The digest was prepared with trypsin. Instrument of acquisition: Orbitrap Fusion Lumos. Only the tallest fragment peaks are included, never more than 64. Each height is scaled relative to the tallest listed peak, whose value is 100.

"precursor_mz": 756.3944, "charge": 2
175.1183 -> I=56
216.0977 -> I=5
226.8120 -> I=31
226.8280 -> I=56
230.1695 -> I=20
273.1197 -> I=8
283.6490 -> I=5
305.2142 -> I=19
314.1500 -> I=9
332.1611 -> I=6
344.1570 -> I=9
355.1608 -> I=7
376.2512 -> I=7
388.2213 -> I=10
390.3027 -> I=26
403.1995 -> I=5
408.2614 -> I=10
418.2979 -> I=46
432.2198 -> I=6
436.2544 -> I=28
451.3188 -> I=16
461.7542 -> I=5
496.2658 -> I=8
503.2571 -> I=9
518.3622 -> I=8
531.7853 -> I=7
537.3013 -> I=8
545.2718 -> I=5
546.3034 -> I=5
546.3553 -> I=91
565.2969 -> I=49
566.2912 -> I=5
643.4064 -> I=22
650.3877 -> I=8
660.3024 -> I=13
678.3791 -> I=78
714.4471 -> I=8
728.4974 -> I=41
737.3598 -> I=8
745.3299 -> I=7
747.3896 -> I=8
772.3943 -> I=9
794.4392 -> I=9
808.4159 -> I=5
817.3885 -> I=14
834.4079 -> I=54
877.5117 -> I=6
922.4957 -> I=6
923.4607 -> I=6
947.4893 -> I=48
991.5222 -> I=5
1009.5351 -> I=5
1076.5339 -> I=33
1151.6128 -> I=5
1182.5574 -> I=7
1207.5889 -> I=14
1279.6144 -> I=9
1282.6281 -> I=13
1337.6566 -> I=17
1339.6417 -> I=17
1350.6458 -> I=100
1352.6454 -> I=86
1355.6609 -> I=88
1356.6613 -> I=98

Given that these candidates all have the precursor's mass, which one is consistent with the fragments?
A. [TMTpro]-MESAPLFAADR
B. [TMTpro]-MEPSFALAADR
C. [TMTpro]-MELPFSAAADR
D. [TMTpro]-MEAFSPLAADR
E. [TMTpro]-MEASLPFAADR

Select C ([TMTpro]-MELPFSAAADR).

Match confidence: very strong
Peak assignments: 175.1183 (y_1) | 273.1197 (y_2-NH3) | 305.2142 (whole tag) | 314.1500 (internal PFS-H2O) | 332.1611 (internal PFS) | 344.1570 (y_3-NH3) | 403.1995 (internal PFSA) | 408.2614 (a_1) | 432.2198 (y_4) | 436.2544 (b_1) | 503.2571 (y_5) | 537.3013 (a_2) | 545.2718 (internal PFSAAA) | 565.2969 (b_2) | 650.3877 (a_3) | 678.3791 (b_3) | 737.3598 (y_7) | 747.3896 (precursor-H2O(2+)) | 817.3885 (y_8-NH3) | 834.4079 (y_8) | 922.4957 (b_5) | 947.4893 (y_9) | 991.5222 (b_6-H2O) | 1009.5351 (b_6) | 1076.5339 (y_10) | 1151.6128 (b_8) | 1337.6566 (b_10)